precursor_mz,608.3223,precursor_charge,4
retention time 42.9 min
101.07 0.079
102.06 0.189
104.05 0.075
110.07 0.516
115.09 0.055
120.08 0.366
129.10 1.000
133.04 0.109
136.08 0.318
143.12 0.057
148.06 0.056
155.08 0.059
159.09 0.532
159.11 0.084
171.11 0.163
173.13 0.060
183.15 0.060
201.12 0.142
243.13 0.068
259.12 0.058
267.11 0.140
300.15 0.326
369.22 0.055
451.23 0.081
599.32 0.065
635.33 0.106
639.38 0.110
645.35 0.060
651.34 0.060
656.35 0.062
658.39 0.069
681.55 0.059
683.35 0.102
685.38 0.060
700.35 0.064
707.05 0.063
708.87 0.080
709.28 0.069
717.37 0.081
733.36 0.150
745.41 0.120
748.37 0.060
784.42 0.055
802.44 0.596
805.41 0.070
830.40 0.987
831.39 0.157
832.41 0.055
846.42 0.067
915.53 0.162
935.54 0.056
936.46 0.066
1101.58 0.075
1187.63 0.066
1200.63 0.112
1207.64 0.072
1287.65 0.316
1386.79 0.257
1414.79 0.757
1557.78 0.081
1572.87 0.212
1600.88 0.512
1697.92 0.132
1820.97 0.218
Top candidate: HEWKKLILTQHWPPTVC[Carbamidomethyl]KE 90%
Chemical formula: C113H172N30O28S
Error: -3.2 ppm
Observed mass: 2429.260 Da
Ion assignments: 101.07 [imm Q], 102.06 [imm E], 110.07 [imm H], 133.04 [imm C(cam)], 148.06 [y1], 159.09 [imm W], 259.12 [y4-H2O++], 267.11 [b2], 639.38 [b10++], 683.35 [int(PPTVC[Carbamidomethyl]K)], 733.36 [y6], 748.37 [y12++], 830.40 [y7], 935.54 [b7], 1386.79 [a11], 1414.79 [b11], 1572.87 [a12], 1600.88 [b12], 1697.92 [b13]

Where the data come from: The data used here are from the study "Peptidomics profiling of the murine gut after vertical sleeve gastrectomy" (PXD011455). Organism(s): Mus musculus. Conditions of this sample: extract: 80% acetonitrile supernatant, HLB solid phase extraction, reduced and alkylated peptides. No protease digestion was performed before the peptides were measured. Instrument used: Q Exactive.